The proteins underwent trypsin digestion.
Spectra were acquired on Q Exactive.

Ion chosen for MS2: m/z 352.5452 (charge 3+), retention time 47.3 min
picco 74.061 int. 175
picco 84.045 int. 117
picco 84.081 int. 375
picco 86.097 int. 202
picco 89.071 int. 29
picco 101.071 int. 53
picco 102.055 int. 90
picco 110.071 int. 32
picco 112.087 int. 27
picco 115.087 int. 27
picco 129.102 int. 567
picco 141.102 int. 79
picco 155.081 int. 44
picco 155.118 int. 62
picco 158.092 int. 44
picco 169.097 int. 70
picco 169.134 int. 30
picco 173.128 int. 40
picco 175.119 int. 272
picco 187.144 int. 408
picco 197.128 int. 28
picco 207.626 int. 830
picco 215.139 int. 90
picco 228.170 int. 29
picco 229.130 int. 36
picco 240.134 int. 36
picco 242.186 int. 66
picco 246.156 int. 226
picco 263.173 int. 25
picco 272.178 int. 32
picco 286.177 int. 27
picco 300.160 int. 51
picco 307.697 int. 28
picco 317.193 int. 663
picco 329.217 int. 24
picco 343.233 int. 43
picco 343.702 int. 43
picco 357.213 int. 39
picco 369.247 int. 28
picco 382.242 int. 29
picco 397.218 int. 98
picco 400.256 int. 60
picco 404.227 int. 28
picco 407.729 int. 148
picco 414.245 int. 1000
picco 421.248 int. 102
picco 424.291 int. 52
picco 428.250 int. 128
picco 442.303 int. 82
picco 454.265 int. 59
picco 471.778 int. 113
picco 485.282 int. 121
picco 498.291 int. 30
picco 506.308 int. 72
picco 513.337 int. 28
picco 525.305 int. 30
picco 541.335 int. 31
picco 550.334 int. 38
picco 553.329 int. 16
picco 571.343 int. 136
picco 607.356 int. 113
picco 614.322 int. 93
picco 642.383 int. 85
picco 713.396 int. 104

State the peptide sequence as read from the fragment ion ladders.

The 3+ precursor ion, m/z 352.5452, has neutral mass 1054.614 Da.

The y series goes from the C-terminus, and its starting value is water plus a proton (19.018):
y1 175.119: +156.101 = R
y2 246.156: +71.037 = A
y3 317.193: +71.037 = A
y4 414.245: +97.052 = P
y5 485.282: +71.037 = A
y6 614.322: +129.040 = E
y7 713.396: +99.074 = V
MH+ exceeds the last y ion by 342.23, corresponding to residues not identified by this step

b ladder, starting at 1.007 for a proton, read from the N-terminus:
b2 215.139: +214.132 = a mass that would fit L/I + T
b3 343.233: +128.094 = K
b4 442.303: +99.070 = V
b5 571.343: +129.040 = E
b6 642.383: +71.040 = A

Partial sequence: [214.132]KVEAPAAR.

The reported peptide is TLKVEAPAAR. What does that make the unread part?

214.132: TL, 214.132 by calculation
The peptide's calculated mass is 1054.613 Da.

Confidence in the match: very high
What each peak is:
m/z 74.061: a1
m/z 84.045: imm E-H2O
m/z 84.081: imm K-NH3
m/z 86.097: imm L/I
m/z 102.055: imm E
m/z 112.087: imm R-NH3
m/z 141.102: internal AP-CO
m/z 158.092: y1-NH3
m/z 169.097: internal AP
m/z 175.119: y1
m/z 187.144: a2
m/z 197.128: b2-H2O
m/z 207.626: y4++
m/z 215.139: b2
m/z 228.170: internal KV
m/z 229.130: y2-NH3
m/z 240.134: internal APA
m/z 242.186: internal LK
m/z 246.156: y2
m/z 286.177: b5++
m/z 317.193: y3
m/z 343.233: b3
m/z 357.213: internal KVE
m/z 397.218: y4-NH3
m/z 414.245: y4
m/z 421.248: y8++
m/z 424.291: b4-H2O
m/z 428.250: internal KVEA
m/z 442.303: b4
m/z 485.282: y5
m/z 553.329: b5-H2O
m/z 571.343: b5
m/z 614.322: y6
m/z 642.383: b6
m/z 713.396: y7